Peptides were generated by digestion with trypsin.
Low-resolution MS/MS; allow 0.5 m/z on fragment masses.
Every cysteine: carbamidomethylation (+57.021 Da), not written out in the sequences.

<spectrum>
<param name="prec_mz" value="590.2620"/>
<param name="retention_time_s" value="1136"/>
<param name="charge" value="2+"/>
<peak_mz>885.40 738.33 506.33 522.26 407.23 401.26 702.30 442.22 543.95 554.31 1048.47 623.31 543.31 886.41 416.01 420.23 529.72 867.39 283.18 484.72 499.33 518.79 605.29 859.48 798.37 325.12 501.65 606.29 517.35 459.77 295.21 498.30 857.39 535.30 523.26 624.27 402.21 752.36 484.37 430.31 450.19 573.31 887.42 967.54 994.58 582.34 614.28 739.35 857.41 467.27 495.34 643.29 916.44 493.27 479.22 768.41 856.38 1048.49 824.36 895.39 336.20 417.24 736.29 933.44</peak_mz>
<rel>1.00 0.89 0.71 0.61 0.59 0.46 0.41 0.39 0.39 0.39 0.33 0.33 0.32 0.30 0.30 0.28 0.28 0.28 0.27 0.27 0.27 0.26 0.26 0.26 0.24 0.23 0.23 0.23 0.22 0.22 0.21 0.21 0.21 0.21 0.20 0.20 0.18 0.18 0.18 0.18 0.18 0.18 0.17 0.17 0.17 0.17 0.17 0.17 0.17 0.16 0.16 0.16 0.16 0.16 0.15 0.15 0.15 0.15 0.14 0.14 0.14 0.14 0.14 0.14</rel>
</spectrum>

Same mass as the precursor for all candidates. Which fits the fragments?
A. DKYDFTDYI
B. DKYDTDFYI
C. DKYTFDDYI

B fits best. How many b and y ions does each candidate match? 5 for A, 8 for B and 4 for C.

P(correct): 99%
Ions assigned: 295.21 y2, 407.23 b3, 442.22 y3, 522.26 b4, 523.26 b4 13C, 605.29 b5-H2O, 623.31 b5, 738.33 b6, 739.35 b6 13C, 867.39 b7-H2O, 885.40 b7, 886.41 b7 13C, 1048.47 b8